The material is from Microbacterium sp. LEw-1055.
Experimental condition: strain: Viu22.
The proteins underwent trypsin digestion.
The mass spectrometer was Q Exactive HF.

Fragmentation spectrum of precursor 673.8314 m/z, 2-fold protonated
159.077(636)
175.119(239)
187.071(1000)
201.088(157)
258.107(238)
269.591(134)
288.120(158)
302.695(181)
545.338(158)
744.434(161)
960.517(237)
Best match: DAAESEAQVASLR
Match probability: 99%
Modifications: none | Formula: C54H91N17O23 | Error: +0.6 ppm | Intensity explained: 90% | Backbone bonds with an ion: 6 of 12 | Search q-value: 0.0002 | Precursor neutral mass: 1345.648 Da
Annotated peaks: 187.071 b2; 159.077 a2; 175.119 y1; 258.107 b3; 960.517 y9; 744.434 y7; 288.120 AES internal; 545.338 y5; 201.088 AE internal